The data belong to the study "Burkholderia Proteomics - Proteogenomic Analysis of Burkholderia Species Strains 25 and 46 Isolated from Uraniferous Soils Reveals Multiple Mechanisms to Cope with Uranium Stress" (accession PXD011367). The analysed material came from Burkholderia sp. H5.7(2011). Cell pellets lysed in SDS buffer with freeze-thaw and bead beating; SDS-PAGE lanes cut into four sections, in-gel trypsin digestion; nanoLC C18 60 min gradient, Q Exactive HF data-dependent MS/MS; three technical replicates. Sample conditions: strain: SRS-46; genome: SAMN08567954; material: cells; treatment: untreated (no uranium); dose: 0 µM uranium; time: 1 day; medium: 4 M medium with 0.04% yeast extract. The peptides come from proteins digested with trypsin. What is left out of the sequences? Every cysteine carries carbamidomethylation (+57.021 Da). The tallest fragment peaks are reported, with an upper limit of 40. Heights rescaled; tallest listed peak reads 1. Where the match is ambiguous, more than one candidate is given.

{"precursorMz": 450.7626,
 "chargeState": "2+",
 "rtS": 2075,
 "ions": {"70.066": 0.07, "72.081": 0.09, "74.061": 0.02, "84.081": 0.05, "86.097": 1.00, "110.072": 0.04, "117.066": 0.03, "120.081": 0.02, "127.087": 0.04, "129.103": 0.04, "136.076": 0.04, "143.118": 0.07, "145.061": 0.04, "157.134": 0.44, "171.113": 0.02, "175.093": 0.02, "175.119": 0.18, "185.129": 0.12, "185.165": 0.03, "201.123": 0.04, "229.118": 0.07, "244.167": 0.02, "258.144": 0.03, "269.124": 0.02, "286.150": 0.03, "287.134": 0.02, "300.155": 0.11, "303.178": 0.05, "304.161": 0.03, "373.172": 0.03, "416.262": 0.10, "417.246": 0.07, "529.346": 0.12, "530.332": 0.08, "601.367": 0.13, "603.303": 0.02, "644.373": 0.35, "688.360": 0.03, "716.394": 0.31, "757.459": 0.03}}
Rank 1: ALDALIER
Chance of being right: 99%
Formula: C39H69N11O13
Monoisotopic mass: 899.5076 Da
Error: +3.3 ppm
Matched intensity: 65%
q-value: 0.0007
Observed mass: 899.511 Da
Order not shown by the fragments: A1-L2
Matched peaks:
86.097,L/I immonium
157.134,a2
716.394,y6
175.119,y1
601.367,y5
185.129,b2
300.155,b3
530.332,y4
417.246,y3
229.118,internal LD
201.123,internal LD-CO
286.150,y2-H2O
304.161,y2
287.134,y2-NH3
Probably mixed in: SGIDLLQR, charge 2, m/z 451.26; its peaks: b2 145.061, b3 258.144, y2 303.178, b4 373.172, y3 416.262, y4 529.346, y5 644.373, y6 757.459